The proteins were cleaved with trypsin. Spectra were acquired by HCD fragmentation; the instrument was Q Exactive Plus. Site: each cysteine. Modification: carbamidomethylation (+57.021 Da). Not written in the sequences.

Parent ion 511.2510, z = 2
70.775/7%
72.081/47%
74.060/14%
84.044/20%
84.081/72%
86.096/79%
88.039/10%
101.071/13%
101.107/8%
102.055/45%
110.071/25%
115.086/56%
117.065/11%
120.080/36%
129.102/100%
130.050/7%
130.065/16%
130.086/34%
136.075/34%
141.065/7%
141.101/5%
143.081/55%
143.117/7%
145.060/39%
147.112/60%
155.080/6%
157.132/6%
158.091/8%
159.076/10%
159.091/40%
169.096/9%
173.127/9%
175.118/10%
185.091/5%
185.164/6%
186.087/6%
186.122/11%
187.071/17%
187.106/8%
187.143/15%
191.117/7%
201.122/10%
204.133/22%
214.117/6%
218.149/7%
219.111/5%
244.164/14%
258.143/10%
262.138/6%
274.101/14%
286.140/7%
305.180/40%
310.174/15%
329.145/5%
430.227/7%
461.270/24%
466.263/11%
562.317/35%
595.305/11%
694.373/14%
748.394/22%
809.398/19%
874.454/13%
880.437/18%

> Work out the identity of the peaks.
| m/z | ion |
|---|---|
| 129.102 | y1-H2O |
| 84.081 | imm. K-NH3 |
| 147.112 | y1 |
| 72.081 | imm. V |
| 102.055 | imm. E |
| 305.180 | y3 |
| 159.091 | imm. W |
| 145.060 | b2 |
| 562.317 | y6 |
| 130.086 | y1-NH3 |
| 461.270 | y5 |
| 748.394 | y7 |
| 204.133 | y2 |
| 84.044 | imm. E-H2O |
| 274.101 | b3 |
| 74.060 | imm. T |
| 117.065 | a2 |
| 186.122 | y2-H2O |
| 258.143 | TGV internal |
| 101.107 | imm. K |
| 187.106 | y2-NH3 |

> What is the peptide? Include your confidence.
SGEWTGVTGK
Est. probability: 99%

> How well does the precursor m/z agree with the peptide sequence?
By calculation the m/z is 511.2511, which means an error of -0.2 ppm.

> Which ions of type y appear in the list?
y1, y2, y3, y5, y6 and y7.

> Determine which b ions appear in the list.
b2 and b3.